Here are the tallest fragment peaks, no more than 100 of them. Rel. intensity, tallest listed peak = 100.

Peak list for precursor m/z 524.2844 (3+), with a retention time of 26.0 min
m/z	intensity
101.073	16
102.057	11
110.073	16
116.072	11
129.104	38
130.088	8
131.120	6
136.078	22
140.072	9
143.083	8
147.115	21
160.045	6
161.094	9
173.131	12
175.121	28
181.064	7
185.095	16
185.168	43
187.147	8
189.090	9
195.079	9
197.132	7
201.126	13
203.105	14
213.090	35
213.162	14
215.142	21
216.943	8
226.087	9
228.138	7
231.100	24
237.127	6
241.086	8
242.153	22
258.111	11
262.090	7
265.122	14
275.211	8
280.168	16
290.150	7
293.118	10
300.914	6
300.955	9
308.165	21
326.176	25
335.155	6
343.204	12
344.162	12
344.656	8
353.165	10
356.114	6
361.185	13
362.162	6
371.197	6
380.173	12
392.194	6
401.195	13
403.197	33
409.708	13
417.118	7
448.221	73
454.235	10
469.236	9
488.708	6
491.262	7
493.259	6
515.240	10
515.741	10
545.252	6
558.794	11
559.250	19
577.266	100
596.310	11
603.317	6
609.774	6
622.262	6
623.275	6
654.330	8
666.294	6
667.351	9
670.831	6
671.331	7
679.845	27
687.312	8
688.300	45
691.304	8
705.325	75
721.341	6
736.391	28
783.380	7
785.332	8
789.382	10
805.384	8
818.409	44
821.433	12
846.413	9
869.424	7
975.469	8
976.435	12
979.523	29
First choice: VLNQHPYVSEEKK
Est. probability: 99%
Lower-ranked matches: -
Modified residues: none; Elemental formula: C70H111N19O22; Theoretical neutral mass: 1569.8151 Da; Matched intensity: 20%; Source protein: LacI family DNA-binding transcriptional regulator (RAK27_12600, A0AAW9K0U7); Protein positions: 22-34; Neutral mass: 1569.831 Da; Order taken from the database: N3-Q4, P6-E11
Annotation: 185.168 is a2; 129.104 is y1-H2O; 979.523 is y8; 736.391 is y12++; 679.845 is y11++; 136.078 is Y immonium; 147.115 is y1; 101.073 is Q immonium; 110.073 is H immonium; 213.162 is b2; 102.057 is E immonium; 558.794 is y9++; 130.088 is y1-NH3; 275.211 is y2; 671.331 is y11-NH3++; 491.262 is y12+++
Likely interfering peptide: ETLQESADR/2 at m/z 524.76, with 175.121 is y1; 231.100 is b2; 290.150 is y2; 361.185 is y3; 448.221 is y4; 577.266 is y5; 705.325 is y6; 818.409 is y7

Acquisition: Recorded for this sample: material: bacterial cells; medium: meat simulation medium; time: exponential growth phase. Digest: trypsin. Note that the data were acquired on Q Exactive HF-X with HCD fragmentation.